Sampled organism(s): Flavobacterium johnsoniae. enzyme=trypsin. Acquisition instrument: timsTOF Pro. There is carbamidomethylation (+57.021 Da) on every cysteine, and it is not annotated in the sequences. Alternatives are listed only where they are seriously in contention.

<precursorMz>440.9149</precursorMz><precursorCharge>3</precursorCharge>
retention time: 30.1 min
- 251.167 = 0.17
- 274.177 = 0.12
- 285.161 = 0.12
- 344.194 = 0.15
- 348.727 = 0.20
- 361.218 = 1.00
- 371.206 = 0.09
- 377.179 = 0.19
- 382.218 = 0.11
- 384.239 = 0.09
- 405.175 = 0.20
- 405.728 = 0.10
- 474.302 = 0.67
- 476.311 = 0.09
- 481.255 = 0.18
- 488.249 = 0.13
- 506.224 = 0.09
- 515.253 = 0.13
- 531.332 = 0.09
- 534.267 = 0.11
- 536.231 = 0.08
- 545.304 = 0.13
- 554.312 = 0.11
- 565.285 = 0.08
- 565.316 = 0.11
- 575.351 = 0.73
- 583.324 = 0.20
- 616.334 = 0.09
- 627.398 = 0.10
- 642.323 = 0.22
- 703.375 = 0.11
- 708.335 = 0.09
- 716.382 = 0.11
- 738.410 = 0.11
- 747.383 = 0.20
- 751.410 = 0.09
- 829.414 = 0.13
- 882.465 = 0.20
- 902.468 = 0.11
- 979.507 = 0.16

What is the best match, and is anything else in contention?
* NVKPGSYTISVR [99%]

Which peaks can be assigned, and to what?
y3-NH3 344.194, y3 361.218, int(PGSY) 405.175, y4 474.302, y9-H2O²⁺ 481.255, int(PGSYT) 506.224, y10-H2O²⁺ 545.304, y10²⁺ 554.312, b6-H2O 565.316, y5 575.351, b6 583.324, y6 738.410, b8-H2O 829.414, y8 882.465, y9 979.507

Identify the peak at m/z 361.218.
Identity of m/z 361.218: y3 - the last 3 residues (SVR), charge 1+.